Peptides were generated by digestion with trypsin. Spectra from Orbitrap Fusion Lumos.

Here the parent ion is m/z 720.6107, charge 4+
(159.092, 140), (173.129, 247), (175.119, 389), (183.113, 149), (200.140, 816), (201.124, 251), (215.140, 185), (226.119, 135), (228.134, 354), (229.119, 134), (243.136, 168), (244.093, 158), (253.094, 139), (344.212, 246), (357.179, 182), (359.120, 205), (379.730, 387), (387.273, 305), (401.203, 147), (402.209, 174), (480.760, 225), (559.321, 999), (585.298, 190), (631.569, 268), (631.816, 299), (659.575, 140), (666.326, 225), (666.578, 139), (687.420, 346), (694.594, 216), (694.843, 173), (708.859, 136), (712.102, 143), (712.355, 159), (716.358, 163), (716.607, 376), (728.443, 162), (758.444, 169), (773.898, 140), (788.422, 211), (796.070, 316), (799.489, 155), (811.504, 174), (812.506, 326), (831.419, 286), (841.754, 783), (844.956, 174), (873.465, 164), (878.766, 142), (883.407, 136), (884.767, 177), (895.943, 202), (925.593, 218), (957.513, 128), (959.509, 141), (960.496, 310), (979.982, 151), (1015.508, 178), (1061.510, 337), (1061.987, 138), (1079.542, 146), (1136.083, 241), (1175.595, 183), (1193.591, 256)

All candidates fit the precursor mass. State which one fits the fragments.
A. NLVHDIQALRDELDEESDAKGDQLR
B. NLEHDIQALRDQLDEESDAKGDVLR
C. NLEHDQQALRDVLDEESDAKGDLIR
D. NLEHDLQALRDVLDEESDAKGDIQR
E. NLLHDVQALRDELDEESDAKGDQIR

Answer B: NLEHDIQALRDQLDEESDAKGDVLR. Tally of matched b and y ions: 3 for A, 21 for B, 8 for C, 11 for D and 3 for E.

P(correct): 0.99
Peak assignments: 559.32 y5, 200.14 a2, 841.75 y22(3+), 175.12 y1, 379.73 y7(2+), 716.61 p-17(4+) 13C, 228.13 b2, 687.42 y6, 796.07 y21(3+), 387.27 y3, 631.82 y22(4+) 13C, 831.42 b14(2+), 631.57 y22(4+), 1193.59 y21(2+), 201.12 DI-28 internal, 344.21 y6(2+), 1136.08 y20(2+), 480.76 y9(2+), 895.94 b15(2+), 357.18 b3, 1015.51 y18(2+), 884.77 y23(3+), 758.44 y7, 243.14 y4-17(2+), 716.36 p-17(4+), 244.09 DQ internal, 979.98 y17(2+), 1079.54 y19(2+), 773.90 b13(2+), 253.09 HD internal, 708.86 b12-17(2+), 229.12 DI internal